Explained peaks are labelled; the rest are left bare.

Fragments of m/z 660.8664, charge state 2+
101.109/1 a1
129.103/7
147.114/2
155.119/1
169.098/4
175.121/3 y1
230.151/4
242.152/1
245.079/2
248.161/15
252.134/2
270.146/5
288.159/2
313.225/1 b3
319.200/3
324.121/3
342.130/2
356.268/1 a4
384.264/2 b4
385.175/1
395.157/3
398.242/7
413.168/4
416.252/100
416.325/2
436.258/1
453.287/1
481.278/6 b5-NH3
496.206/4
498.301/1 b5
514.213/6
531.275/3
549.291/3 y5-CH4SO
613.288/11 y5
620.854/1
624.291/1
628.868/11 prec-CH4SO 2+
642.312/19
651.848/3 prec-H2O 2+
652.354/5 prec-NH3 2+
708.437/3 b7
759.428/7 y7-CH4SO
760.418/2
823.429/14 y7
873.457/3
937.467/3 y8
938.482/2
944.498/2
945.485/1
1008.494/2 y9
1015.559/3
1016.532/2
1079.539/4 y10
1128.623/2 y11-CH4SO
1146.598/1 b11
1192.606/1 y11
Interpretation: KLAANPIPGM[Oxidation]HR (confident, 99%)
Mods: oxidation on M10
Molecular formula: C57H97N19O15S
Precursor mass error: +3.8 ppm
Intensity explained: 28%
Backbone bonds with an ion: 7 of 11
Order taken from the database: P6-I7, P8-H11

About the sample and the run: Sample origin: Desulfofundulus sp. TPOSR. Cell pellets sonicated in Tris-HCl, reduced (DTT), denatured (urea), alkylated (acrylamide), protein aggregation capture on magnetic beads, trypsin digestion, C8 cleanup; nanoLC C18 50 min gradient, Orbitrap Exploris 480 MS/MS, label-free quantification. Recorded for this sample: strain: TPOSR (DSM 110707); genome: GCF_011393055.1; material: cells; treatment: lactate (20 mM) as electron donor; time: mid-exponential phase. Digestion enzyme: trypsin. These are HCD spectra acquired on Orbitrap Exploris 480.